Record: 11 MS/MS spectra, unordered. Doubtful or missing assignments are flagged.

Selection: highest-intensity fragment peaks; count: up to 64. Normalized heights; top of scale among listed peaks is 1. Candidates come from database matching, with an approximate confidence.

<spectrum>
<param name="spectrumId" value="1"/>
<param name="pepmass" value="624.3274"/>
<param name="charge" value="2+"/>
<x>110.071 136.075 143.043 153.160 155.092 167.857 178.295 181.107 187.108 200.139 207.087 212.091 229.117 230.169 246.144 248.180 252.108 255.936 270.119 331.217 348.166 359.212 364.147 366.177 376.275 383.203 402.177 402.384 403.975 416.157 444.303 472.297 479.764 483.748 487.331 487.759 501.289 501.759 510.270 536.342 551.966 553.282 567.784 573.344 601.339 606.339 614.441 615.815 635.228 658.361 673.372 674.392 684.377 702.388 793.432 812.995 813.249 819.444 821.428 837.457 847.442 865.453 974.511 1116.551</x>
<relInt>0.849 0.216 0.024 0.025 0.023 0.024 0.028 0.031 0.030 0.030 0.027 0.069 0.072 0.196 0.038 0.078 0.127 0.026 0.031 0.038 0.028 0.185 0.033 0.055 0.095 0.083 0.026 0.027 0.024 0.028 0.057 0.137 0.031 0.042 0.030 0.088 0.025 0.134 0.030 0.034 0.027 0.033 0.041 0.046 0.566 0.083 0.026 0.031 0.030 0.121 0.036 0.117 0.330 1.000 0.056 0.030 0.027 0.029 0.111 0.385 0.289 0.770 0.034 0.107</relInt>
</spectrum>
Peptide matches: unidentified

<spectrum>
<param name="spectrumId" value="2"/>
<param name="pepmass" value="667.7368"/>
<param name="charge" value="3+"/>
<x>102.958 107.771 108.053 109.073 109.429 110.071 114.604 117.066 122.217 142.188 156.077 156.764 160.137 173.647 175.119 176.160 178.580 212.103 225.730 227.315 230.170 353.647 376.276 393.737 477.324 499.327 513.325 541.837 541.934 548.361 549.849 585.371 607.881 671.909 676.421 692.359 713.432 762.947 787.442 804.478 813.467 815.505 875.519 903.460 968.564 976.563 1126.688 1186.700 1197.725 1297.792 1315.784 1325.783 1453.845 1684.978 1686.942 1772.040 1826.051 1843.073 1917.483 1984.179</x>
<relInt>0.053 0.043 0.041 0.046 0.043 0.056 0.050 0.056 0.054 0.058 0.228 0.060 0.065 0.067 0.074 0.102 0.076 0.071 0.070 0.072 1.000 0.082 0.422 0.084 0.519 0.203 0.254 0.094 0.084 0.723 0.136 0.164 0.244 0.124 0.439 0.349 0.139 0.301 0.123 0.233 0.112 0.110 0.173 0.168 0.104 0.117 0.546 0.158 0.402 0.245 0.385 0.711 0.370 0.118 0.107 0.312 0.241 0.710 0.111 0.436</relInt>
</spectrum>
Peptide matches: no reliable match

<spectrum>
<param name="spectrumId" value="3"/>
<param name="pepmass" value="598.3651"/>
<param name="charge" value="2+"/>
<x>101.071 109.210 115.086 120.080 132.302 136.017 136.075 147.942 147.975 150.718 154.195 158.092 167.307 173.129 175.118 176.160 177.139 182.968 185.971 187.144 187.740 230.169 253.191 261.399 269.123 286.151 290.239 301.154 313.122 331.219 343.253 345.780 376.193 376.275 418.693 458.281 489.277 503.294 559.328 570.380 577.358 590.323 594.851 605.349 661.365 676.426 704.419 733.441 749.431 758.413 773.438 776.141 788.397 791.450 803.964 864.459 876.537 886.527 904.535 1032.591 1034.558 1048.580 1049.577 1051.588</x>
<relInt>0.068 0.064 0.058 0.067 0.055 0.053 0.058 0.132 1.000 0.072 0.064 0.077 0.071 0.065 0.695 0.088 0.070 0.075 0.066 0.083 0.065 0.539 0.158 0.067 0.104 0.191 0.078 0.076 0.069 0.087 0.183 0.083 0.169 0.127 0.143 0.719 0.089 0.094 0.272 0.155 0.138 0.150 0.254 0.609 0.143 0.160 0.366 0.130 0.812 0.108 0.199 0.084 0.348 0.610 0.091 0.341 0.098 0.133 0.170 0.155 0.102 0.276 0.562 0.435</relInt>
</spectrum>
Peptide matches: no reliable match

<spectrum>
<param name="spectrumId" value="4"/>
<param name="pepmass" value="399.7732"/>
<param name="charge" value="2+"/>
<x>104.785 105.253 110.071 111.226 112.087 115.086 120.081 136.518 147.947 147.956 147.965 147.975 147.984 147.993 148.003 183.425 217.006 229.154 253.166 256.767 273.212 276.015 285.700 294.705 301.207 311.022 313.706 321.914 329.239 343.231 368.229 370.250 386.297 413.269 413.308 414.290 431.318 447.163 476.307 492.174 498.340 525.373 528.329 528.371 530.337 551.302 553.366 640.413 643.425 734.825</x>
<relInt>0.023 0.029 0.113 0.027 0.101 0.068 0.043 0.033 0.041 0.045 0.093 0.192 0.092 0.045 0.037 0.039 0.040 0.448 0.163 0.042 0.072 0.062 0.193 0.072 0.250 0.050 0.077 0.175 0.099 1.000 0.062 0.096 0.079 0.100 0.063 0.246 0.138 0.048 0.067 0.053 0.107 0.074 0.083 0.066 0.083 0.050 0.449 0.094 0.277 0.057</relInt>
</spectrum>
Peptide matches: unknown

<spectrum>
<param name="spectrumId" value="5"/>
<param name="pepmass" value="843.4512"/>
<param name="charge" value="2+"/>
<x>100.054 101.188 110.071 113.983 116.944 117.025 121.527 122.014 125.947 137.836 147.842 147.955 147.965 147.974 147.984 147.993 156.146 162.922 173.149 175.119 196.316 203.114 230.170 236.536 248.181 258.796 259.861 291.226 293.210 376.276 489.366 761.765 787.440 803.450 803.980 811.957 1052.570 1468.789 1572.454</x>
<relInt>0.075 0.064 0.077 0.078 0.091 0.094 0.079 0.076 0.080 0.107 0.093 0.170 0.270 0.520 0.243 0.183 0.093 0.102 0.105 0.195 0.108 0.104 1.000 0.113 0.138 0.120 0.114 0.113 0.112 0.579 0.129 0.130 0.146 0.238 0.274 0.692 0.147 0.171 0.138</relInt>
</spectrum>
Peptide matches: unassigned

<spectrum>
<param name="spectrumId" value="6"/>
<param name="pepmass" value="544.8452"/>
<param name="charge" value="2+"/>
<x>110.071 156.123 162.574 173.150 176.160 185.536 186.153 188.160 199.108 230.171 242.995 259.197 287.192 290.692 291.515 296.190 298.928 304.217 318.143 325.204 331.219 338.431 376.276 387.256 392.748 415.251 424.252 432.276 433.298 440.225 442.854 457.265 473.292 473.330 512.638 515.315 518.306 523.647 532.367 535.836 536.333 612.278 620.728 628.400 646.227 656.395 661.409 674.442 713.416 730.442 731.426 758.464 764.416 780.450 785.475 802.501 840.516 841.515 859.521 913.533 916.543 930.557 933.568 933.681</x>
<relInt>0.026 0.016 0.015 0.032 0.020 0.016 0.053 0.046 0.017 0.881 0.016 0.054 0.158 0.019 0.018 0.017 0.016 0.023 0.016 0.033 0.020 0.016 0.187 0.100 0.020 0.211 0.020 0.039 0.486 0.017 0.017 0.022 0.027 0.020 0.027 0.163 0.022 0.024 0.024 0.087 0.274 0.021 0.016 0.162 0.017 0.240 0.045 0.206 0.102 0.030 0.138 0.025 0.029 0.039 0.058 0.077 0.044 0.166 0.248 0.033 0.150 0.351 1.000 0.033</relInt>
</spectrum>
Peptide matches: no confident match

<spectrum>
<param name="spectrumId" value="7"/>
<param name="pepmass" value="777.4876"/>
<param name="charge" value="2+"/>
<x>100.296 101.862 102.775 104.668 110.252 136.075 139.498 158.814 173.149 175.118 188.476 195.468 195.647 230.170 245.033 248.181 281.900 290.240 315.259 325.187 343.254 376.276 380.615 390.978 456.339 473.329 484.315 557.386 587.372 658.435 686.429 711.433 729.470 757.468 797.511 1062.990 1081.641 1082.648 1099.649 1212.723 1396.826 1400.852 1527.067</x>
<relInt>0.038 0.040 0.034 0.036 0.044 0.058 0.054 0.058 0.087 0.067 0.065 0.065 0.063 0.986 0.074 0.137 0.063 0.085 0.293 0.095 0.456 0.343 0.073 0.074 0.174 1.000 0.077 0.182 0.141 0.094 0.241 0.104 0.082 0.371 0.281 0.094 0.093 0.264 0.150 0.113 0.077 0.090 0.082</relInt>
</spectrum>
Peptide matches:
1. [TMT6plex]-IETLAVQPPK[TMT6plex]	60%
What each peak is: whole tag at 230.170; a1 at 315.259; internal VQP at 325.187; b1 at 343.254; y1 at 376.276; y2 at 473.329; a4 at 658.435; b4 at 686.429; a5 at 729.470; b5 at 757.468; y5 at 797.511; b8 at 1081.641

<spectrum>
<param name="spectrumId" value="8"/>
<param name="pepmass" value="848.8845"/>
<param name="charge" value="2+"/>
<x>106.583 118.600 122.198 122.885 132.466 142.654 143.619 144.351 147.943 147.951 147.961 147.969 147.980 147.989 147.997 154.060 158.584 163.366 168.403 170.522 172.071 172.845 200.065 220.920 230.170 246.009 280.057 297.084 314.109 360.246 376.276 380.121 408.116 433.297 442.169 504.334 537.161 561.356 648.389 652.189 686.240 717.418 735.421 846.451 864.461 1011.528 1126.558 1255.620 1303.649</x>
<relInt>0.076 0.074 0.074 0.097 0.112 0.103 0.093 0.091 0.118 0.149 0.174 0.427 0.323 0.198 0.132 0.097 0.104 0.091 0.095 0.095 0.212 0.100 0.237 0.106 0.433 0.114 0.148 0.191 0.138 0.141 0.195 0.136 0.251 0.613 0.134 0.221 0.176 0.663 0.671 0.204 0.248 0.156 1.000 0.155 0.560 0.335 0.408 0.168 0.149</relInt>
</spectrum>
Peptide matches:
1. [Acetyl]-M[Oxidation]FSFNMFDHPIPR	30%
2. [Acetyl]-MFSFNM[Oxidation]FDHPIPR	15%
The doubt is over which residue is modified.
What each peak is under the best match: y9 at 1126.558; y10-H2O at 1255.620

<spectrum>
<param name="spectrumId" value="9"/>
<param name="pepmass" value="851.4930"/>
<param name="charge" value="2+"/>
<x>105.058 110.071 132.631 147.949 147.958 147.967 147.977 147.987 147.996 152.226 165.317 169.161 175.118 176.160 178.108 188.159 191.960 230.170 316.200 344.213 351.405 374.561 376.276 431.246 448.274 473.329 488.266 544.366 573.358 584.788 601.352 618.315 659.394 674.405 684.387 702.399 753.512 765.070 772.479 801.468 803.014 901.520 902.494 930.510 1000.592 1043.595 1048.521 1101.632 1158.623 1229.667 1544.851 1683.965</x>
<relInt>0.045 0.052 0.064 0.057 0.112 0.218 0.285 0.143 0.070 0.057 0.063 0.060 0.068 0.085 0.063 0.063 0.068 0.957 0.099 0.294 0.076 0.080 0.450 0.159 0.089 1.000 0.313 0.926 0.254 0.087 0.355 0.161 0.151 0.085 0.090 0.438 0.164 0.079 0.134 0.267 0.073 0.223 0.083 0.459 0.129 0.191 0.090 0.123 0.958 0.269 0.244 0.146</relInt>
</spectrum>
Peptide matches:
1. [TMT6plex]-TAQASIAEDLPK[TMT6plex]	40%
2. [TMT6plex]-TAQASIEADLPK[TMT6plex]	10%
These differ by one swap of neighbours.
What each peak is under the best match: whole tag at 230.170; y1 at 376.276; y2 at 473.329; a4 at 573.358; b4 at 601.352; b6 at 801.468; y6 at 901.520; y8 at 1101.632; b10 at 1229.667

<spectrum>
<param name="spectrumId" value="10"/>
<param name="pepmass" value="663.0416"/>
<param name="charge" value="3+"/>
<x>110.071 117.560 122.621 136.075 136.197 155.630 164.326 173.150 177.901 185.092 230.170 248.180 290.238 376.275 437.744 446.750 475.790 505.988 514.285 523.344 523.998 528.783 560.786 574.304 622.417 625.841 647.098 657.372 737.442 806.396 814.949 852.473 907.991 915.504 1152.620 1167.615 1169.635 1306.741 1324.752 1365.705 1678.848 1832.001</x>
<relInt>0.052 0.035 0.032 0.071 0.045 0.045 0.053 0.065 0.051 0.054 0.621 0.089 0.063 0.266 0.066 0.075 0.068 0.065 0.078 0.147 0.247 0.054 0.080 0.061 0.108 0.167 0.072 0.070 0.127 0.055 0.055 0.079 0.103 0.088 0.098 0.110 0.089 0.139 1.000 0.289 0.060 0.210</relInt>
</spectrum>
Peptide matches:
1. [TMT6plex]-EK[TMT6plex]YAGQDDVFK[TMT6plex]	98%
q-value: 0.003
Residues the ladder does not order: K2-A4, G5-Q6
What each peak is: immonium Y at 136.075; whole tag at 230.170; y1 at 376.275; b4²⁺ at 475.790; y2 at 523.344; y3 at 622.417; b7²⁺ at 625.841; p-NH3³⁺ at 657.372; y4 at 737.442; y10²⁺ at 814.949; y5 at 852.473; b8 at 1365.705

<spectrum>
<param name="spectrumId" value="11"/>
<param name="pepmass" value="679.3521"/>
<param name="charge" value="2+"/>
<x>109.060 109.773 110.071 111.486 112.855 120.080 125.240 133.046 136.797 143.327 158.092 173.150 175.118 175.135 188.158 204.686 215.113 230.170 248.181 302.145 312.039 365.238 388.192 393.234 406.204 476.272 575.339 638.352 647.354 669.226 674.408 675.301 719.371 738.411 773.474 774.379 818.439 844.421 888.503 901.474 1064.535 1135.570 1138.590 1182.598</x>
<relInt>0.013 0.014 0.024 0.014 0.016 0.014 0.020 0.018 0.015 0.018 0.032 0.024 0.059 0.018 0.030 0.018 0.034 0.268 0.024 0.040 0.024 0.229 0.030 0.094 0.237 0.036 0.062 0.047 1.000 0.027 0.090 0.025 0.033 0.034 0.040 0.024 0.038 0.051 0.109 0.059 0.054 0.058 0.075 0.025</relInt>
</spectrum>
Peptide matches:
1. [TMT6plex]-YM[Oxidation]VVVDSSGR	90%
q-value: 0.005
Residues the ladder does not order: V5-D6, S7-G9
What each peak is: y1-NH3 at 158.092; y1 at 175.118; y2-NH3 at 215.113; whole tag at 230.170; y3-NH3 at 302.145; a1 at 365.238; y4-H2O at 388.192; b1 at 393.234; y4 at 406.204; b2-CH4SO at 476.272; b3-CH4SO at 575.339; p-CH4SO²⁺ at 647.354; b4-CH4SO at 674.408; y7 at 719.371; b4 at 738.411; b5-CH4SO at 773.474; y8 at 818.439; b6-CH4SO at 888.503; y9-CH4SO at 901.474

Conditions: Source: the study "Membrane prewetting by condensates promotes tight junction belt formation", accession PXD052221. The origin of the sample is Canis lupus familiaris. Time-resolved APEX2 proximity proteomics of ZO-1 in MDCK-II cells after a calcium switch, to follow how tight junction composition changes during belt assembly. Samples are compared with the calcium-depleted state (time zero) using TMT10plex labelling. The digest was prepared with trypsin. The spectra were recorded on Orbitrap Fusion Lumos.